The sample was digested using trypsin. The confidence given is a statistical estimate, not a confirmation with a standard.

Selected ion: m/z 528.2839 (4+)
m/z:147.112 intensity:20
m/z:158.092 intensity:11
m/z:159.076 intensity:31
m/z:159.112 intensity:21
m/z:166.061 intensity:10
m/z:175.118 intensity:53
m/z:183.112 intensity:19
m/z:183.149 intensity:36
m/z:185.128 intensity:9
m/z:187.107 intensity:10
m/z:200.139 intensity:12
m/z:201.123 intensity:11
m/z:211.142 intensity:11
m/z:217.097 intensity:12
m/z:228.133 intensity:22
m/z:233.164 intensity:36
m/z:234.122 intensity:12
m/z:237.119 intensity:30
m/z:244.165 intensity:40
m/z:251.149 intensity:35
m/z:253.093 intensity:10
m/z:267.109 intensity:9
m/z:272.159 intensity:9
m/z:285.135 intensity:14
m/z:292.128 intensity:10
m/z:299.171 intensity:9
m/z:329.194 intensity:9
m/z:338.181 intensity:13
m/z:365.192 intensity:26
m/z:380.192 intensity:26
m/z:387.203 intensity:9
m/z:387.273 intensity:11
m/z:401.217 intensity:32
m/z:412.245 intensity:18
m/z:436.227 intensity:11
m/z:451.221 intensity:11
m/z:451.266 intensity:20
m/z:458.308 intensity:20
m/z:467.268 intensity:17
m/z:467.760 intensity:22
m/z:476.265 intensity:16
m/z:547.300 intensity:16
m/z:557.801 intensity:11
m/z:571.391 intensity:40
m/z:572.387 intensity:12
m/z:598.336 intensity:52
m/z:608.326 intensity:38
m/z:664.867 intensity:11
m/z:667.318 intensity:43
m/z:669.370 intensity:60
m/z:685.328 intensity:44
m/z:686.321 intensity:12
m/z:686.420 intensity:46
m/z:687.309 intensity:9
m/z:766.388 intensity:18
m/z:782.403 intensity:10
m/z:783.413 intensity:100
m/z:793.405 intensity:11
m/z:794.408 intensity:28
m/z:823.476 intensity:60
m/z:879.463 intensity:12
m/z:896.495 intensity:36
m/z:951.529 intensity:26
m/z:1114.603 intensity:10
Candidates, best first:
#1 LHEAFSPITYQHDLALVR (99%)
Chemical formula: C97H148N26O27 | Calculated monoisotopic mass: 2109.1007 Da | Matched intensity: 38% | Bonds covered: 13 of 17 | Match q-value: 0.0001
Annotated peaks:
  158.092 y1-NH3
  175.118 y1
  251.149 b2
  380.192 b3
  387.273 y3
  412.245 y7 2+
  458.308 y4
  467.268 y8-H2O 2+
  467.760 y8-NH3 2+
  476.265 y8 2+
  557.801 y9 2+
  571.391 y5
  608.326 y10 2+
  664.867 y11 2+
  667.318 b6-H2O
  685.328 b6
  686.420 y6
  823.476 y7
  951.529 y8
  1114.603 y9